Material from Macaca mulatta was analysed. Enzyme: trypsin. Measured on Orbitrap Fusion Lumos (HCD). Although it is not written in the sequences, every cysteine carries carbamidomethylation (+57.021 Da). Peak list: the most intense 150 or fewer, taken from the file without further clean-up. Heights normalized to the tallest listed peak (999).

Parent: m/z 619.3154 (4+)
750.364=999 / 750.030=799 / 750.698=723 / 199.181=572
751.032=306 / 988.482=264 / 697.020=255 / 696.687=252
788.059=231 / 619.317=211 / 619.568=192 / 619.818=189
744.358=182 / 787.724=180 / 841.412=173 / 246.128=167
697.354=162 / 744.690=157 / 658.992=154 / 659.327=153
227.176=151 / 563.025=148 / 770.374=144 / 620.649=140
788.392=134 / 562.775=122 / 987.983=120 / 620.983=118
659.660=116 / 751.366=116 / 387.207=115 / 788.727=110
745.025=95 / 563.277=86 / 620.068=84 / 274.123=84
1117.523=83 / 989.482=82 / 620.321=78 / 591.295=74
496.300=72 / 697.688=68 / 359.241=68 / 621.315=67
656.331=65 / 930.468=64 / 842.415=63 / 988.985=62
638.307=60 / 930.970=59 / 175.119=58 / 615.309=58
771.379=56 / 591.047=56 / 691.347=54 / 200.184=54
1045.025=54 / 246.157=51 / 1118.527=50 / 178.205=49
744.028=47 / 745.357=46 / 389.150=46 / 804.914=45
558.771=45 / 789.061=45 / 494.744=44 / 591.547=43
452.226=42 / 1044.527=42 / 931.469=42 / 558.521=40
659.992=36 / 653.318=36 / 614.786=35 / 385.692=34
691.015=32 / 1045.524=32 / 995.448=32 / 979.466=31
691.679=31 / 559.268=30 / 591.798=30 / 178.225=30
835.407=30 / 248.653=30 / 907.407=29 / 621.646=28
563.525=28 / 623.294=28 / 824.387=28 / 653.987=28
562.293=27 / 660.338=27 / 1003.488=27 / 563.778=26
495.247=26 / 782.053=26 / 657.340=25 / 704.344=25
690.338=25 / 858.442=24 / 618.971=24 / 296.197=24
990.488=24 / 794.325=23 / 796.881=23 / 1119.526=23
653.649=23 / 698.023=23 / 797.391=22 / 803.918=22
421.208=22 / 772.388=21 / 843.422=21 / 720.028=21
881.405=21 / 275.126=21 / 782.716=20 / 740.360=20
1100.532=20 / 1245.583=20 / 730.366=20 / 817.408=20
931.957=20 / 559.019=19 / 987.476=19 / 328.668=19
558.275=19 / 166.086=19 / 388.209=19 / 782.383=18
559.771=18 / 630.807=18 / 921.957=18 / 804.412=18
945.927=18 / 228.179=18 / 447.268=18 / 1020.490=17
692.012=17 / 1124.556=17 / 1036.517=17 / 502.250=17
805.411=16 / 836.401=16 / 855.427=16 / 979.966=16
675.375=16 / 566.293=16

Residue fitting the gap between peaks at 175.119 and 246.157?
Gap 71.038: alanine (A), residue mass 71.037.

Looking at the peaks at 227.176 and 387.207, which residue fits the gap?
The match is cysteine (C) with carbamidomethylation: gap 160.031, residue mass 160.031.

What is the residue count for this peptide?
Number of residues: 21.

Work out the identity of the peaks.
[(175.119, "y1"), (199.181, "a2"), (200.184, "a2 13C"), (227.176, "b2"), (228.179, "b2 13C"), (246.128, "internal LC-CO"), (246.157, "y2"), (248.653, "y4++"), (274.123, "internal LC"), (275.126, "internal LC 13C"), (328.668, "y5++"), (359.241, "y3"), (385.692, "y6++"), (387.207, "b3"), (388.209, "b3 13C"), (389.150, "internal CLD"), (421.208, "y7++"), (494.744, "y8++"), (495.247, "y8++ 13C"), (496.300, "y4"), (562.775, "y19++++"), (563.025, "y19++++ 13C"), (563.277, "y19++++ 13C2"), (563.525, "y19++++ 13C3"), (591.047, "y20++++"), (591.295, "y20++++ 13C"), (591.547, "y20++++ 13C2"), (591.798, "y20++++ 13C3"), (614.786, "y10-NH3++"), (619.317, "precursor++++"), (619.568, "precursor++++ 13C"), (619.818, "precursor++++ 13C2"), (620.068, "precursor++++ 13C3"), (623.294, "y10++"), (656.331, "y5"), (657.340, "y5 13C"), (658.992, "y17+++"), (659.327, "y17+++ 13C"), (659.660, "y17+++ 13C2"), (659.992, "y17+++ 13C3"), (696.687, "y18+++"), (697.020, "y18+++ 13C"), (697.354, "y18+++ 13C2"), (697.688, "y18+++ 13C3"), (750.030, "y19+++"), (750.364, "y19+++ 13C"), (750.698, "y19+++ 13C2"), (751.032, "y19+++ 13C3"), (770.374, "y6"), (771.379, "y6 13C"), (772.388, "y6 13C2"), (787.724, "y20+++"), (788.059, "y20+++ 13C"), (788.392, "y20+++ 13C2"), (788.727, "y20+++ 13C3"), (824.387, "y7-NH3"), (841.412, "y7"), (842.415, "y7 13C"), (843.422, "y7 13C2"), (858.442, "y14++"), (921.957, "y16-NH3++"), (930.468, "y16++"), (930.970, "y16++ 13C"), (931.469, "y16++ 13C2"), (979.466, "y17-NH3++"), (979.966, "y17-NH3++ 13C"), (987.983, "y17++"), (988.482, "y8"), (989.482, "y8 13C"), (990.488, "y8 13C2"), (1044.527, "y18++"), (1045.025, "y18++ 13C"), (1045.524, "y18++ 13C2"), (1117.523, "y9"), (1118.527, "y9 13C"), (1119.526, "y9 13C2"), (1245.583, "y10")]

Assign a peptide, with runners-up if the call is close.
LLCLDGSRKSVQEFANCHLAR, 99%
Probable co-eluting peptide: EDGGGWWYNR, charge 2, m/z 620.26; its peaks: y3 452.226, y4 638.307, y6 881.405, y8 995.448